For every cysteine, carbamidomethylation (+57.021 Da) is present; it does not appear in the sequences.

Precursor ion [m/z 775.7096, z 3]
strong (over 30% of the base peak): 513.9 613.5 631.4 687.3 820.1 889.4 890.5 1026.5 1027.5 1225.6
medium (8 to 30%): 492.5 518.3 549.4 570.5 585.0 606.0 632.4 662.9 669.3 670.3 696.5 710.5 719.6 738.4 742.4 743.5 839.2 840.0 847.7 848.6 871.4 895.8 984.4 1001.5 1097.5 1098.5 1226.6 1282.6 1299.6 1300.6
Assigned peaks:
984.4: y8
871.4: b7
570.5: b14^3
1026.5: b17^2 +IND
Hits: {"DHFETLKNLENGFYINDQK": "90%"}
Modified residues: none; Formula: C104H153N27O34; Bonds covered: 4 of 18; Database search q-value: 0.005; Protein: Coiled-coil domain-containing protein 175 (CCDC175, P0C221); Species: Homo sapiens; Observed mass: 2324.107 Da; Residues the ladder does not order: D1-K7, N8-N11, G12-Y14, I15-D17, Q18-K19

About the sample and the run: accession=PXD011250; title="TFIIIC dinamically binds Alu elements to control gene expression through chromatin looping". Sample organism: Homo sapiens. Cleaved with trypsin. Mass spectrometer LTQ Orbitrap Velos, fragmentation CID. Fragment masses are of low resolution, good to about 0.5 m/z.